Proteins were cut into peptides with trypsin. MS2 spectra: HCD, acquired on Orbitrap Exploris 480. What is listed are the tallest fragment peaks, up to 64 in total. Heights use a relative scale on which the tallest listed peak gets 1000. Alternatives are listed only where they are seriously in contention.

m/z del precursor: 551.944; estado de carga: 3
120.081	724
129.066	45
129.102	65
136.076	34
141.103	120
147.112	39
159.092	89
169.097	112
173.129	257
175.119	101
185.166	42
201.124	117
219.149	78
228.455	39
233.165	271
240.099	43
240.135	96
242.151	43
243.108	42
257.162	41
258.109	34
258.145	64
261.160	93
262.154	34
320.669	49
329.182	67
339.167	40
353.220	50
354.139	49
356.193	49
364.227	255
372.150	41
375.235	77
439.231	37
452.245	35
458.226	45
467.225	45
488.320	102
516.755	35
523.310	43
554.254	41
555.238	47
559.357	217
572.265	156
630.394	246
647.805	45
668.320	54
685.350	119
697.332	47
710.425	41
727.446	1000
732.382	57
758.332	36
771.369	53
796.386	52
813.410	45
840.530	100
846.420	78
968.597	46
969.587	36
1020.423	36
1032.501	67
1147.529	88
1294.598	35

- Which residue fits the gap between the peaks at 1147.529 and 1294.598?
  The gap equals 147.069 and corresponds to phenylalanine (F), which has a residue mass of 147.068.

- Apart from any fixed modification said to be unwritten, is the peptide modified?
  None.

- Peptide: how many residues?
  12 residues long.

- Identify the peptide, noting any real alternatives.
  FLVFDWNWRDQK
Match confidence: 99%

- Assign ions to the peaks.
  immonium F = 120.08, y1-H2O+ = 129.10, y1+ = 147.11, immonium W = 159.09, a2+ = 233.17, y2-H2O+ = 257.16, y2-NH3+ = 258.15, b2+ = 261.16, y7++ = 516.76, y9++ = 647.81, y10++ = 697.33, y5+ = 732.38, y6+ = 846.42, y7+ = 1032.50, y8+ = 1147.53, y9+ = 1294.60
Probable second peptide in the scan: SLEQNIQLPAALLSR, charge 3, m/z 551.65; its peaks: y1+ = 175.12, b2+ = 201.12, y3+ = 375.24, b4+ = 458.23, y4+ = 488.32, y5+ = 559.36, b5+ = 572.27, y6+ = 630.39, b6+ = 685.35, y7+ = 727.45, b7+ = 813.41, y8+ = 840.53